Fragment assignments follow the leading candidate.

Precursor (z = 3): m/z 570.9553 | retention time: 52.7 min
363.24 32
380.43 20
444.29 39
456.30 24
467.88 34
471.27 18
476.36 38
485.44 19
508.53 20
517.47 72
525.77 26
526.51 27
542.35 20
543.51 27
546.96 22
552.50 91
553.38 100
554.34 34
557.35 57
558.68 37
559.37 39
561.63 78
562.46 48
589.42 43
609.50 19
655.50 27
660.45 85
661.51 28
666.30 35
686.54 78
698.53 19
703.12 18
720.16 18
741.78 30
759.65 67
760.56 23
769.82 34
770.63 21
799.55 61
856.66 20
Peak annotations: 363.24 -> y3+, 476.36 -> y4+, 589.42 -> y5+, 660.45 -> y6+, 759.65 -> y7+, 380.43 -> y7++, 444.29 -> y8++, 525.77 -> y9++, 720.16 -> y13++, 526.51 -> b10++, 471.27 -> b5-H2O+, 542.35 -> b6-H2O+, 467.88 -> b9-H2O++, 609.50 -> b12-H2O++, 661.51 -> y6+ iso1, 760.56 -> y7+ iso1
Peptide: GNTSEATYQVAILSEK (99%)
Formula: C73H119N19O28 | Monoisotopic mass: 1709.8472 Da | Precursor neutral mass: 1709.844 Da

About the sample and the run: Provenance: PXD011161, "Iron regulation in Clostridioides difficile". This one is from Clostridioides difficile 050-P50-2011. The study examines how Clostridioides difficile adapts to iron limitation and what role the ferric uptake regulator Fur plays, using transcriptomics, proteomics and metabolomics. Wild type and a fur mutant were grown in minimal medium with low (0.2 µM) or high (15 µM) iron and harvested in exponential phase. The sample: material: cells (cytoplasmic proteome); genotype: wild type; treatment: high iron; dose: 15 µM iron; time: exponential growth phase; medium: Clostridium difficile minimal medium (CDMM). The digestion used trypsin. Measured on LTQ Orbitrap Elite (CID). Fragment m/z values are accurate only to about 0.5.